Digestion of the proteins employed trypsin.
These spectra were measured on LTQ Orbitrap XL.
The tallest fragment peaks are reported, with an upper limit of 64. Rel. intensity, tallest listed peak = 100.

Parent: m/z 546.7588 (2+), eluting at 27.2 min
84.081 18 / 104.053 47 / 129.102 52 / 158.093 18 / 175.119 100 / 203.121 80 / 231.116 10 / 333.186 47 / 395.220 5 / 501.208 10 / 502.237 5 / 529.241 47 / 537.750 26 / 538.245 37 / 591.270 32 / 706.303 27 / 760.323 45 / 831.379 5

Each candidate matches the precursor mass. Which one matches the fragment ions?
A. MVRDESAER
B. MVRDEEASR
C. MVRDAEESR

MVRDEEASR, option B. Compare the matched b and y ions: 5 for A, 8 for B and 6 for C.

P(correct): 99%
Peak labels: immonium M = 104.053, y1-NH3 = 158.093, y1 = 175.119, a2 = 203.121, b2 = 231.116, y3 = 333.186, b4 = 502.237, precursor-H2O²⁺ = 537.750, precursor-NH3²⁺ = 538.245, y5 = 591.270, y6 = 706.303, b6 = 760.323, b7 = 831.379